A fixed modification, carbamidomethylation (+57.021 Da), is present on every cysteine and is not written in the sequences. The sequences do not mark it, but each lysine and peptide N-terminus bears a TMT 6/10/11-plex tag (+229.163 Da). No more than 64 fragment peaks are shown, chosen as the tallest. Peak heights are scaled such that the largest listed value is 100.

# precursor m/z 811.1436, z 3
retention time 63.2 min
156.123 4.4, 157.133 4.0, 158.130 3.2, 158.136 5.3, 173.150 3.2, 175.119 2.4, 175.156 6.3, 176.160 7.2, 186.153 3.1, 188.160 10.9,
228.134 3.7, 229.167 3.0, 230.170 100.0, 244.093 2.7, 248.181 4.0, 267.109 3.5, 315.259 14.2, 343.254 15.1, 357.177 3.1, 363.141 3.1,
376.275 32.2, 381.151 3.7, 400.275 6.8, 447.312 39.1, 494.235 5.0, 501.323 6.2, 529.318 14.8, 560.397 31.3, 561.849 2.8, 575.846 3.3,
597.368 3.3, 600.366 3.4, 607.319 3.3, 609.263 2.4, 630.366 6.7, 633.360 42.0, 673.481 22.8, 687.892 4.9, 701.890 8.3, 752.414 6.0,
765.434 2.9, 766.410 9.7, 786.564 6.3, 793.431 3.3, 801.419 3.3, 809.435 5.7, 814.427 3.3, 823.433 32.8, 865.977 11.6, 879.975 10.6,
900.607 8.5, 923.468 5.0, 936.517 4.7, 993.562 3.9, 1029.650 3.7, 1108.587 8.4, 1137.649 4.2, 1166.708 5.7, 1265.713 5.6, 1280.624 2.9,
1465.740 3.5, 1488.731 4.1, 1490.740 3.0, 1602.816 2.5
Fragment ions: y1 at 376.275 | y2 at 447.312 | y3 at 560.397 | y4 at 673.481 | y5 at 786.564 | y6 at 900.607 | y7 at 1029.650 | y8 at 1166.708 | b1 at 343.254 | b2 at 400.275 | b3 at 529.318 | b4 at 630.366 | b5 at 793.431 | b6++ at 575.846 | b7 at 1265.713 | b7++ at 633.360 | b8++ at 701.890 | b9++ at 766.410 | b10++ at 823.433 | b11++ at 879.975 | b12++ at 936.517 | b10-H2O++ at 814.427 | a1 at 315.259 | a3 at 501.323 | a5 at 765.434 | int(NI) at 228.134 | int(EN) at 244.093 | int(HE) at 267.109 | int(ENI) at 357.177 | int(HEN-H2O) at 363.141 | int(HEN) at 381.151 | int(HENI) at 494.235 | whole tag at 230.170
Peptide call: LGETYKDHENIIIAK (confidence 0.99)
Chemical formula: C102[13C]12H186N23[15N]3O31
Calculated monoisotopic mass: 2430.4091 Da
Matched intensity: 77%
Cleavages seen: 14 of 14
Taxon: Mus musculus
Observed mass: 2430.409 Da

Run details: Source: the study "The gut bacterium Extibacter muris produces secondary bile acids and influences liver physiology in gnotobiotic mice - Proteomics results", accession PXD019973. The sample was sourced from Mus musculus. Conditions of this sample: material: liver. Protease: trypsin. The mass spectrometer used for acquisition was Q Exactive HF.